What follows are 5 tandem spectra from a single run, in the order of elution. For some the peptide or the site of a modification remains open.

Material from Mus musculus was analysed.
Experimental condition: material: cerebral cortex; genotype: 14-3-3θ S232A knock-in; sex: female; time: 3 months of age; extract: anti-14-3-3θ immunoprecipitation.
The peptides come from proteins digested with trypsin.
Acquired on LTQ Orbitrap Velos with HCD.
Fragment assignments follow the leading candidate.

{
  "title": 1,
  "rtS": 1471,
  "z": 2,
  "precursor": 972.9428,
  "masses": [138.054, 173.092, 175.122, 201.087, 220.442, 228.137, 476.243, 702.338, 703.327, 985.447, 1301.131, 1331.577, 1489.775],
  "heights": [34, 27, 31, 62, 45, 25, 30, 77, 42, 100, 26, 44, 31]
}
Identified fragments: 175.122: y_1; 476.243: y_4; 702.338: y_6; 985.447: y_9; 1331.577: y_13; 201.087: b_2; 173.092: a_2
Best hit: EAVQGEGTSTPGEPEATER
Assignment confidence: fairly high
Lower-ranked matches: nothing close
Mods: none
Calculated monoisotopic mass: 1943.8708 Da
Precursor error: +0.1 ppm
Bonds covered: 6 of 18
Order not shown by the fragments: E1-A2, V3-E6, G7-T10, P11-E13, P14-E15, A16-E18

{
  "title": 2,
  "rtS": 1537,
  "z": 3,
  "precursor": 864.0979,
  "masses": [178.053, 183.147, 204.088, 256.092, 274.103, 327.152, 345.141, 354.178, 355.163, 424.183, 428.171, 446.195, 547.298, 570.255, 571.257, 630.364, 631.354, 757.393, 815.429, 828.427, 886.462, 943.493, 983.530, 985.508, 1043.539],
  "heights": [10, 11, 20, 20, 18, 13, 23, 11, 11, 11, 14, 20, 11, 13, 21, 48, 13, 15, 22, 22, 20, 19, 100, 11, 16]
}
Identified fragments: 630.364: y_6; 815.429: y_8; 886.462: y_9; 983.530: y_10; 757.393: y_16++; 274.103: b_3; 345.141: b_4; 446.195: b_5; 256.092: b_3-H2O; 428.171: b_5-H2O; 354.178: int(PAGQ)
Best hit: (+42.01)-SSGATPVSGPPPPSASSTPAGQPTAVSR
Assignment confidence: low
Lower-ranked matches: nothing close

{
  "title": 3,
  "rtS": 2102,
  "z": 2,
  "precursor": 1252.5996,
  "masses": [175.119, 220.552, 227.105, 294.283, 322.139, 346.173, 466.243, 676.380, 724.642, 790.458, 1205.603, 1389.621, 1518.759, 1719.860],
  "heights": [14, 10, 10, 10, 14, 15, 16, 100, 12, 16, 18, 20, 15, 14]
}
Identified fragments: 175.119: y_1; 466.243: y_4; 676.380: y_6; 1205.603: y_11; 346.173: b_3-H2O; 322.139: int(SYA)
Best hit: LSYASAESLETM(+15.99)SEAELPLGFSR
Assignment confidence: low
Lower-ranked matches: nothing close

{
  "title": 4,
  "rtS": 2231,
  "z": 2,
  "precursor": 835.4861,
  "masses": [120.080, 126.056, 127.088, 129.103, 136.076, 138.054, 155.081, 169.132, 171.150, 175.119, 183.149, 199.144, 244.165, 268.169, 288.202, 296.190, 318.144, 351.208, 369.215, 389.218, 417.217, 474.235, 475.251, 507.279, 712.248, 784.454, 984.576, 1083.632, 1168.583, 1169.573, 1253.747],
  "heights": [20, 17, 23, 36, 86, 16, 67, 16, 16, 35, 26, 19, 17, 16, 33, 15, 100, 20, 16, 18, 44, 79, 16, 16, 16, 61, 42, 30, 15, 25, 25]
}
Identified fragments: 175.119: y_1; 784.454: y_8; 984.576: y_10; 1083.632: y_11; 1253.747: y_13; 155.081: b_2; 318.144: b_3; 417.217: b_4; 474.235: b_5; 127.088: a_2; 389.218: a_4; 369.215: int(PVAT); 136.076: immonium Y
Best hit: (+26.02)-AGYVGLVTVPVATLAGR
Assignment confidence: fairly high
Lower-ranked matches: nothing close
Mods: an acetaldehyde adduct on the N-terminus
Calculated monoisotopic mass: 1668.9563 Da
Precursor error: +0.8 ppm
Bonds covered: 8 of 16
Order not shown by the fragments: A1-G2, T8-V9, P10-G16

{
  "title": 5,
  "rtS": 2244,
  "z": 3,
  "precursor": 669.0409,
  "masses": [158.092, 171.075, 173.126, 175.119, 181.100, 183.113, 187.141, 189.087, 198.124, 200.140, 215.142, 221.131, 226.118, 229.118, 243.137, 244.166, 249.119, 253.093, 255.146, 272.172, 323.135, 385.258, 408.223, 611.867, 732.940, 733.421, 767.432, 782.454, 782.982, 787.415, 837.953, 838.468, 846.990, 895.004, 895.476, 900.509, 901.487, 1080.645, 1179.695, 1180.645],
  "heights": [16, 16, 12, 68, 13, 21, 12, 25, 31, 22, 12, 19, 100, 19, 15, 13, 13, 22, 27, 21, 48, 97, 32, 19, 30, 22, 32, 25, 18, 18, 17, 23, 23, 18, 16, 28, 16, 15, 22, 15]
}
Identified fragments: 175.119: y_1; 272.172: y_2; 385.258: y_3; 767.432: y_7; 611.867: y_11++; 732.940: y_13++; 782.454: y_14++; 895.004: y_16++; 158.092: y_1-NH3; 255.146: y_2-NH3; 189.087: a_2
Best hit: SEPQVEIIVSRPIGDIPR
Assignment confidence: fairly high
Lower-ranked matches: nothing close
Mods: none
Calculated monoisotopic mass: 2004.1004 Da
Precursor error: +0.2 ppm
Bonds covered: 8 of 17
Order not shown by the fragments: S1-E2, P3-Q4, E6-I7, I8-R11, P12-D15